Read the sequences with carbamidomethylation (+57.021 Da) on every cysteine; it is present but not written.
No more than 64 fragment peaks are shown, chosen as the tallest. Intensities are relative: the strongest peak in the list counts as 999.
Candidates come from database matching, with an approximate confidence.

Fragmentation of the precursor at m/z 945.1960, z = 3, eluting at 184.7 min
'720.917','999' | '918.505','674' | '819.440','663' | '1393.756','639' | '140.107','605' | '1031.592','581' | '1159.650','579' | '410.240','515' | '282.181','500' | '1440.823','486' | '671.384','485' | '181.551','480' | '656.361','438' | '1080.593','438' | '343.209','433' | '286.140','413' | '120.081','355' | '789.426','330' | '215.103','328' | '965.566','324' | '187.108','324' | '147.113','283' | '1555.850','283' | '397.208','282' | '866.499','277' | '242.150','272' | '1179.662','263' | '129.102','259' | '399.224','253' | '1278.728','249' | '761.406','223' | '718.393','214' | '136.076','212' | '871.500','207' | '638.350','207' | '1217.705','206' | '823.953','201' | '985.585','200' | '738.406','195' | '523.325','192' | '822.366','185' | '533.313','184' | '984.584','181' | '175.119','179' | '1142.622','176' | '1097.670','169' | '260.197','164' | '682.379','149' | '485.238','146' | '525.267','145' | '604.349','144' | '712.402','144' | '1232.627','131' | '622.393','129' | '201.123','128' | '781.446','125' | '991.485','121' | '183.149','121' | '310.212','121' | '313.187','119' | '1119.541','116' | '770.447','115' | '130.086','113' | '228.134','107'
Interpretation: DVAIKEPLVDVVDPK(+56.03)QLVTNACLIK
Estimated confidence: 0.90
Elemental formula: C127H217N31O39S; Theoretical neutral mass: 2832.5671 Da; Intensity explained: 68%; Bonds covered: 19 of 24; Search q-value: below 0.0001; From protein: Protein arginine N-methyltransferase 1 (PRMT1, Q99873); Protein positions: 229-253; Protein's organism: Homo sapiens; Neutral mass: 2832.566 Da; Order not shown by the fragments: D1-V2, K5-E6, P7-L8, P14-K15, C22-L23
Marked peaks:
  129.102 y1-H2O
  130.086 y1-NH3
  147.113 y1
  187.108 a2
  201.123 int VT
  215.103 b2
  242.150 int QL
  260.197 y2
  282.181 int PK(+56.03)
  286.140 b3
  310.212 int PLV
  313.187 int K(+56.03)Q
  397.208 int DPK(+56.03)
  399.224 b4
  410.240 int PK(+56.03)Q
  523.325 int PK(+56.03)QL
  525.267 int DPK(+56.03)Q
  533.313 y4
  604.349 y5
  622.393 int PK(+56.03)QLV
  638.350 b6-H2O
  656.361 b6
  712.402 y12-NH3 2+
  718.393 y6
  720.917 y12 2+
  819.440 y7
  866.499 b8
  918.505 y8
  965.566 b9
  1031.592 y9
  1080.593 b10
  1142.622 y10-NH3
  1159.650 y10
  1179.662 b11
  1278.728 b12
  1393.756 b13
  1440.823 y12
  1555.850 y13

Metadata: Organisms in this study: Escherichia coli and Homo sapiens. Recorded for this sample: strain: A549; material: cells; treatment: no fixation; dose: 1 mM labeling reagent; time: 30 min labeling; medium: Ham's F-12K with 10% FBS. Peptides were generated by digestion with trypsin. Recorded with HCD fragmentation (instrument: Orbitrap Eclipse).